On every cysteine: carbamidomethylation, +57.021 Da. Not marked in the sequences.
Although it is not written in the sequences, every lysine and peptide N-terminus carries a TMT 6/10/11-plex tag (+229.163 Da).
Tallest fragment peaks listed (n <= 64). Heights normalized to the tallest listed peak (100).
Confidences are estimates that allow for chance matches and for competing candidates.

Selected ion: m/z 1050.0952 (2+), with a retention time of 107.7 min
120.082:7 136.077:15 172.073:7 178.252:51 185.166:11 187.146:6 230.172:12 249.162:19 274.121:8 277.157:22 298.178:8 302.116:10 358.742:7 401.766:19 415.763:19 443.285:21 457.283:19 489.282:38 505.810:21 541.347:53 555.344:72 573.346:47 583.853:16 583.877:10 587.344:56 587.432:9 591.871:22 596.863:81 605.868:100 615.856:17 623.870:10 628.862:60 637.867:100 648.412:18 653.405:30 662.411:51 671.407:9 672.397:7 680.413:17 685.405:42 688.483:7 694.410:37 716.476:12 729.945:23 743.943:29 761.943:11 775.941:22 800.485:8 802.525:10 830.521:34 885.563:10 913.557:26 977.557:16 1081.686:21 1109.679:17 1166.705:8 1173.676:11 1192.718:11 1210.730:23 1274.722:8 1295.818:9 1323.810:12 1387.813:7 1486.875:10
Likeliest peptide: KENM[Oxidation]PVTIYLVNGF
Probability correct: 99%
PTMs: oxidation on M4
Monoisotopic mass: 2098.1538 Da
Backbone bonds with an ion: 8 of 13
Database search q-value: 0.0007
Protein: RNA-binding protein Hfq (hfq, B8FWE3)
Position in protein: 18-31
Organism: Desulfitobacterium hafniense
Precursor neutral mass: 2098.176 Da
Cleavage: one end was not made by the enzyme
Residues whose order the peaks leave open: P5-V6, L10-F14
Marked peaks: {"b7(2+)": 637.867, "b7-H2O(2+)": 628.862, "b8-H2O(2+)": 685.405, "b8(2+)": 694.410, "b3": 830.521, "b4-CH4SO": 913.557, "b7-CH4SO": 1210.730, "b9(2+)": 775.941, "b6-CH4SO": 1109.679, "b4": 977.557, "immonium Y": 136.077, "b8-CH4SO": 1323.810, "b2": 716.476, "whole tag": 230.172, "b6": 1173.676, "a3": 802.525, "b9-CH4SO": 1486.875, "b1": 587.432, "PVT internal": 298.178, "b7": 1274.722, "b8": 1387.813, "immonium F": 120.082, "a2": 688.483}

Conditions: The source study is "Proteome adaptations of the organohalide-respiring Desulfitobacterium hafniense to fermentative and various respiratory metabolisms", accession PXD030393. Organism of origin: Desulfitobacterium hafniense DCB-2. The sample: strain: DCB-2; material: cells; extract: OFF-Gel peptide fraction; fraction: 06. Protease for the digest: trypsin. MS/MS on Orbitrap Fusion Lumos, fragmentation by HCD.